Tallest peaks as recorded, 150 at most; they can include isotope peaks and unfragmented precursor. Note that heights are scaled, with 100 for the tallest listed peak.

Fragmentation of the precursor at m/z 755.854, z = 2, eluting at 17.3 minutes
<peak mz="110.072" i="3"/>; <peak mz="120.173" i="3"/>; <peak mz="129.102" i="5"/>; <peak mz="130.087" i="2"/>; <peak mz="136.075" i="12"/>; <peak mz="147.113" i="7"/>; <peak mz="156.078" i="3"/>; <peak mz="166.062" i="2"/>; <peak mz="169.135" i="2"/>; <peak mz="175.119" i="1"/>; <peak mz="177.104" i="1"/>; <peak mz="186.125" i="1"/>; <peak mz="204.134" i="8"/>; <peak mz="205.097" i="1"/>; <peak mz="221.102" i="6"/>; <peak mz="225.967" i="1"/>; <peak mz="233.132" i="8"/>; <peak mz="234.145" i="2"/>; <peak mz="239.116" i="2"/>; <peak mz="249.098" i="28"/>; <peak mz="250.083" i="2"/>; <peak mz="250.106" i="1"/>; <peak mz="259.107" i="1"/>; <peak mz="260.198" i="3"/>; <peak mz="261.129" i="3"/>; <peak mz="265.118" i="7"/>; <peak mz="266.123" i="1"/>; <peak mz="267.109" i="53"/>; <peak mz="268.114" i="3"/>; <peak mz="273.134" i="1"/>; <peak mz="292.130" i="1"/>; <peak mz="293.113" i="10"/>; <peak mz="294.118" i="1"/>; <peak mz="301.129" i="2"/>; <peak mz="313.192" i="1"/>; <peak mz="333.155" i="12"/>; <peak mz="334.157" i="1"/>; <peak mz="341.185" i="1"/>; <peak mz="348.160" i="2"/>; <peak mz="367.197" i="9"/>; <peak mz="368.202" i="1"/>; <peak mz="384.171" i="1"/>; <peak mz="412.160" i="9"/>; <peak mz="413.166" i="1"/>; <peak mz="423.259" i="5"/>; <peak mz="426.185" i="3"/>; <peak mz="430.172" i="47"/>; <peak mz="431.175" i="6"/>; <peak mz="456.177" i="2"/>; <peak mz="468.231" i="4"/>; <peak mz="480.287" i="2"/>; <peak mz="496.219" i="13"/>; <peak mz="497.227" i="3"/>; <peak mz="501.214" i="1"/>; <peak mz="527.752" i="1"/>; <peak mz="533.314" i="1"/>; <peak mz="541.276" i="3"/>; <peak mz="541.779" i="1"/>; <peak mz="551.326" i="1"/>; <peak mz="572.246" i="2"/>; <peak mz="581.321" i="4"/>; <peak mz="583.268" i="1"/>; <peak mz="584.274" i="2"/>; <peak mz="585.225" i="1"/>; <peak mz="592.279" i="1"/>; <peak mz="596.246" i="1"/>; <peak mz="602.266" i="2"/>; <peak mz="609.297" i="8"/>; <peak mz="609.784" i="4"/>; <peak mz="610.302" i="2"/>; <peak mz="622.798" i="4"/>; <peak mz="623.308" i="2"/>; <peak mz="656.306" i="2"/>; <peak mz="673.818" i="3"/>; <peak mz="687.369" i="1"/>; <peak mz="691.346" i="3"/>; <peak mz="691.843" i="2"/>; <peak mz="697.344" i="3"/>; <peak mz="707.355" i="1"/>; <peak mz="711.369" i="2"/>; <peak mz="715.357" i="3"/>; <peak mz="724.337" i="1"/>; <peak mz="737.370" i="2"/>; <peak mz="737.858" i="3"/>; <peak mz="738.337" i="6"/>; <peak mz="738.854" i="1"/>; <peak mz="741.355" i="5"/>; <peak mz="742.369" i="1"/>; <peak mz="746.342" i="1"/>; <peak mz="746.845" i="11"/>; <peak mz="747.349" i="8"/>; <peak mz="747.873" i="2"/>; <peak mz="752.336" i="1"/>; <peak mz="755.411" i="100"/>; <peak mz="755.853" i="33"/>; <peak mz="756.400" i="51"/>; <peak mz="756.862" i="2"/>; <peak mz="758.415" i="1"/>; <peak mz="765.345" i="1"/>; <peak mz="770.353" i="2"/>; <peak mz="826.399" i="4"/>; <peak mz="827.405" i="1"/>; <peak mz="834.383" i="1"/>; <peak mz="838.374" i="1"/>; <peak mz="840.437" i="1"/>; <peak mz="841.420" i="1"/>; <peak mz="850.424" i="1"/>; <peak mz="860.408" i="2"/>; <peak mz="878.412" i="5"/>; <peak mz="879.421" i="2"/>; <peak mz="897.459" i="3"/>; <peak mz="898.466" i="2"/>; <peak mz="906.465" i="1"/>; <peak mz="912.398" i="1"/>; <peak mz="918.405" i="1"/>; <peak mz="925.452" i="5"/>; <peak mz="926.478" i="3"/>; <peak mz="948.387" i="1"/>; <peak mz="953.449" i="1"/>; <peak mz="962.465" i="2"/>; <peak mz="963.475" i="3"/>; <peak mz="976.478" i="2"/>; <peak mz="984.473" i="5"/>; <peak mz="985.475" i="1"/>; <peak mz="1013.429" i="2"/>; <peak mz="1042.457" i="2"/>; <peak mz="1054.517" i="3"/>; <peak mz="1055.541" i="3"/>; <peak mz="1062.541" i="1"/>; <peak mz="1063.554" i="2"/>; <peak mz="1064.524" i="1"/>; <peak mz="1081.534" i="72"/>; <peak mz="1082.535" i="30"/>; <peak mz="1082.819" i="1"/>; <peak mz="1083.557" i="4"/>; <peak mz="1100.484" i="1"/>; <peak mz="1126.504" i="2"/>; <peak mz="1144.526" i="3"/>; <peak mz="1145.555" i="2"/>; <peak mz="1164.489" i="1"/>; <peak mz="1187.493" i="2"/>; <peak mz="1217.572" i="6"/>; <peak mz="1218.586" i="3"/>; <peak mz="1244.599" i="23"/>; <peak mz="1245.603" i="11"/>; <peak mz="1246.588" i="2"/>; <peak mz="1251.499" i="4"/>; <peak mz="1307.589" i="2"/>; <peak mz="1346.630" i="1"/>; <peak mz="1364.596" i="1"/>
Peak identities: 147.113 y1, 204.134 y2, 367.197 y3, 480.287 y4, 581.321 y5, 741.355 y6, 840.437 y7, 897.459 y8, 984.473 y9, 1081.534 y10, 541.276 y10²⁺, 1244.599 y11, 622.798 y11²⁺, 691.346 y12²⁺, 267.109 b2, 430.172 b3, 770.353 b7, 1144.526 b10, 1307.589 b11, 1364.596 b12, 129.102 y1-H2O, 130.087 y1-NH3, 186.125 y2-H2O, 724.337 y6-NH3, 1064.524 y10-NH3, 249.098 b2-H2O, 412.160 b3-H2O, 596.246 b5-H2O, 752.336 b7-H2O, 1013.429 b9-H2O, 1126.504 b10-H2O, 239.116 a2, 746.845 prec-H2O²⁺, 755.853 prec²⁺, 273.134 internal HY-CO, 301.129 internal HY, 501.214 internal PSGVC(cam), 110.072 imm(H), 136.075 imm(Y), 268.114 b2 iso1, 368.202 y3 iso1, 413.166 b3-H2O iso1, 431.175 b3 iso1, 541.779 y10²⁺ iso1, 691.843 y12²⁺ iso1, 747.349 prec-H2O²⁺ iso1, 898.466 y8 iso1, 985.475 y9 iso1, 1082.535 y10 iso1, 1245.603 y11 iso1
Suggested sequence: EHYPSGVC(cam)TIYGK [confident]
Modifications: carbamidomethylation on C8 | Share of listed intensity explained: 52% | Measured neutral mass: 1509.693 Da

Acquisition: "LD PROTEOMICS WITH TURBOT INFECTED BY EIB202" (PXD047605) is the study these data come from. Sample: Scophthalmus maximus. Sample conditions: material: liver lipid droplets; time: 48 hours post-injection; treatment: PBS injection (control). The peptides come from proteins digested with trypsin. The instrument in this experiment was Q Exactive HF; ions were fragmented by HCD.